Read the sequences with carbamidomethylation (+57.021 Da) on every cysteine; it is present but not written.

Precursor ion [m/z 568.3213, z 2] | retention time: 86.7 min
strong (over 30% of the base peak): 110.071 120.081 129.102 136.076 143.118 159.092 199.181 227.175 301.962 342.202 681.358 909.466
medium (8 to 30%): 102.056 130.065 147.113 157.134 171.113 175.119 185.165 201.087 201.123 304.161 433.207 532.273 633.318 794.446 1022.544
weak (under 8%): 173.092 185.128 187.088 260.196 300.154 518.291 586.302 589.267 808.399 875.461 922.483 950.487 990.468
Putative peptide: ILDIYETLR [0.99]
PTMs: none | Calculated monoisotopic mass: 1134.6285 Da | Share of listed intensity explained: 48% | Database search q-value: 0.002 | Residues the ladder does not order: E6-L8
Annotated peaks: y1+ at 175.119 | y4+ at 518.291 | y5+ at 681.358 | y6+ at 794.446 | y7+ at 909.466 | y8+ at 1022.544 | b2+ at 227.175 | b3+ at 342.202 | a2+ at 199.181 | imm E at 102.056 | imm Y at 136.076
Likely interfering peptide: VAEAVDKDELTVEER/3 at m/z 568.29, with b2+ at 171.113 | b3+ at 300.154 | y2+ at 304.161 | y3+ at 433.207 | y4+ at 532.273 | y5+ at 633.318 | y8+ at 990.468

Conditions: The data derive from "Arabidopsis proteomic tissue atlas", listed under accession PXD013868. The sample derives from Arabidopsis thaliana. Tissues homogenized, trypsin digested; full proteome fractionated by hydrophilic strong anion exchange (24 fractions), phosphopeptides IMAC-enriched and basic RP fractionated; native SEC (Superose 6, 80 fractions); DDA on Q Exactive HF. Conditions of this sample: strain: Columbia-0; genotype: wild type. The peptides result from digestion with trypsin. Fragmentation was carried out by HCD, with Q Exactive HF as the instrument.